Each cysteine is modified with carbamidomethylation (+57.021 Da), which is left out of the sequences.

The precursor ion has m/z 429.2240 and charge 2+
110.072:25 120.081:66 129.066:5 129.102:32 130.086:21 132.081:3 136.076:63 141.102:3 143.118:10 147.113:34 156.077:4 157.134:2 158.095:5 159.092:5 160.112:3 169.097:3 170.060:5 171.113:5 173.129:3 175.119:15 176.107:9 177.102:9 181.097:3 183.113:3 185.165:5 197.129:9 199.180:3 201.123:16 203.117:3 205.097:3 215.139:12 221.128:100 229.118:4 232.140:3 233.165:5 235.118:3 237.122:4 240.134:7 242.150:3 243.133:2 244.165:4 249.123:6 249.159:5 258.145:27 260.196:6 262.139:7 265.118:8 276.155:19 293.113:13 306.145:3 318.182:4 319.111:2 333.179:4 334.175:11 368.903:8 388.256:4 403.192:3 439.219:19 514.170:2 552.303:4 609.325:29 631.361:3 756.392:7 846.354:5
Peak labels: 147.113 is y1 +K, 276.155 is y2 +E, 439.219 is y3 +Y, 552.303 is y4 +L, 609.325 is y5 +G, 756.392 is y6 +F, 249.123 is b2 +TF, 306.145 is b3 +G, 129.102 is y1-H2O, 130.086 is y1-NH3, 258.145 is y2-H2O, 221.128 is a2, 143.118 is GL-CO internal, 171.113 is GL internal, 177.102 is FG-CO internal, 205.097 is FG internal, 265.118 is YE-CO internal, 293.113 is YE internal, 318.182 is FGL internal, 334.175 is GLY internal, 120.081 is imm(F), 136.076 is imm(Y)
Proposed peptide: TFGLYEK
Certainty: firm
PTMs: none | Elemental formula: C41H60N8O12 | Monoisotopic mass: 856.4331 Da | Precursor mass error: +0.4 ppm | Intensity explained: 68% | Bonds covered: 6 of 6 | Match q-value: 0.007 | Observed mass: 856.433 Da

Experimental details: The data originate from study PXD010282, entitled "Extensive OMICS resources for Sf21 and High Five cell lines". The study's record names Spodoptera frugiperda and Trichoplusia ni. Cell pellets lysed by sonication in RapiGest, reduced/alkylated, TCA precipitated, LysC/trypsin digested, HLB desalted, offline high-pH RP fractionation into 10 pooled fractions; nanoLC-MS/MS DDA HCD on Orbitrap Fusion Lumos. Recorded for this sample: strain: Sf21; material: cells; extract: tryptic peptides, high pH reversed-phase prefractionated; method: MaxQuant Andromeda peak list, HCD FTMS. Protease for the digest: trypsin. Peaks come from MaxQuant's processed lists, in which most multiply charged fragments are given as 1+.